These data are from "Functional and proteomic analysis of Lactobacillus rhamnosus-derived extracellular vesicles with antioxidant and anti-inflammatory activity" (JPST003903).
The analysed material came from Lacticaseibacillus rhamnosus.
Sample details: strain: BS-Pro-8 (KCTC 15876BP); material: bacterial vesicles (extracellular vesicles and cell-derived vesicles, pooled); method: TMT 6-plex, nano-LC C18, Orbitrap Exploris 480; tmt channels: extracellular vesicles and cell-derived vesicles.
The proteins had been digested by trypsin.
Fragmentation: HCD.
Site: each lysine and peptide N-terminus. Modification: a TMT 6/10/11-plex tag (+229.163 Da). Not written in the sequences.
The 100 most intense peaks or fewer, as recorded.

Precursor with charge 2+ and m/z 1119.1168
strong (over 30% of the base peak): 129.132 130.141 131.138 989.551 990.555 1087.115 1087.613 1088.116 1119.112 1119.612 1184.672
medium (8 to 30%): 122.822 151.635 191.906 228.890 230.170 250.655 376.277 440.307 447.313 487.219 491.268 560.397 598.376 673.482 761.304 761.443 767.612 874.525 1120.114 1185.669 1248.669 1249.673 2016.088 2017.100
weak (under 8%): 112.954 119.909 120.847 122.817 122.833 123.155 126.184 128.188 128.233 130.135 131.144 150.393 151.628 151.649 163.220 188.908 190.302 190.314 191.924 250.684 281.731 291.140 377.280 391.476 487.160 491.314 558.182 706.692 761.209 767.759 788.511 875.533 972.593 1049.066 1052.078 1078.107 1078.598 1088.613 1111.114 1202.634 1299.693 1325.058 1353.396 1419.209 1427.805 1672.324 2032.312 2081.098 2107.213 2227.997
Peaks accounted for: y1 = 376.277 | y2 = 447.313 | y3 = 560.397 | y4 = 673.482 | y5 = 788.511 | y9 = 1248.669 | b2 = 440.307 | b4 = 598.376 | b5 = 761.443 | b6 = 874.525 | b7 = 989.551 | y7-64 = 972.593 | y8-64 = 1087.613 | y9-64 = 1184.672 | y10-64 = 1299.693 | precursor-64^2+ = 1087.115 | precursor^2+ = 1119.112 | whole tag = 230.170 | reporter ion = 129.132 | reporter ion = 130.135 | reporter ion = 130.141 | reporter ion = 131.138 | reporter ion = 131.144 | y1 iso1 = 377.280 | b6 iso1 = 875.533 | b7 iso1 = 990.555 | y8-64 iso1 = 1088.613 | precursor^2+ iso1 = 1119.612 | precursor^2+ iso2 = 1120.114 | y9-64 iso1 = 1185.669 | y9 iso1 = 1249.673
Potential peptides:
1) PLGTYLDPDM[+15.9949]TDILAK (almost certain)
Precursor mass error: +5.5 ppm
Matched intensity: 65%
Bond coverage: 10 of 15
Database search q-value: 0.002
Measured neutral mass: 2236.219 Da
Order not fixed by the main ion series: P1-L2, G3-T4, P8-T11